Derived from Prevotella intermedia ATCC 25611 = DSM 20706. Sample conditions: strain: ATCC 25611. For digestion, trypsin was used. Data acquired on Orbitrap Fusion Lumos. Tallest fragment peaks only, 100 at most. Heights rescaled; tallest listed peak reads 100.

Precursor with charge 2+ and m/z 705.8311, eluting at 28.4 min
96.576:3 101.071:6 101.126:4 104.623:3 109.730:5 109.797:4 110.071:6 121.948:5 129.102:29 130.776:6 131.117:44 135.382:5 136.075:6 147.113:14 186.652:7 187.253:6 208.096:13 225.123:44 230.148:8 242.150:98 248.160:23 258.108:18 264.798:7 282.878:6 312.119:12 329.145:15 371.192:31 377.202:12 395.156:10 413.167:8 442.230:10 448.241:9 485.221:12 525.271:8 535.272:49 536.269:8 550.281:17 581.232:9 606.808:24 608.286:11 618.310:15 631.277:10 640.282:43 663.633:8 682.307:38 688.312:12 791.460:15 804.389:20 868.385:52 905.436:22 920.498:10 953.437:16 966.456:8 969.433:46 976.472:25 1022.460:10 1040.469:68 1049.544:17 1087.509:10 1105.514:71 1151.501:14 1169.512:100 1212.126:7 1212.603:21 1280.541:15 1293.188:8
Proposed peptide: IQEATWM(ox)SAETK
Conf.: 99%
Elemental formula: C60H95N15O22S
Monoisotopic mass: 1409.6497 Da
Error: -1.4 ppm
Bonds covered: 10 of 11
Labelled peaks: imm(Q) at 101.071 | y1-H2O at 129.102 | y1 at 147.113 | b2-NH3 at 225.123 | y2-H2O at 230.148 | b2 at 242.150 | y2 at 248.160 | int QE at 258.108 | int QEA at 329.145 | b3 at 371.192 | y3 at 377.202 | b4 at 442.230 | y4 at 448.241 | y8 2+ at 485.221 | b5-H2O at 525.271 | y5 at 535.272 | y6-CH4SO at 618.310 | y11-H2O 2+ at 640.282 | y6 at 682.307 | y7-CH4SO at 804.389 | y7 at 868.385 | y8-CH4SO at 905.436 | y8 at 969.433 | y9-CH4SO at 976.472 | y9-H2O at 1022.460 | y9 at 1040.469 | y10-CH4SO at 1105.514 | y10-H2O at 1151.501 | y10 at 1169.512 | y11-NH3 at 1280.541
Apparently also in the isolation window: AKYEELKPMFR, 2+, precursor 706.37. Ions: y4 at 550.281 | y6 at 791.460 | y7 at 920.498 | y8 at 1049.544 | y9 at 1212.603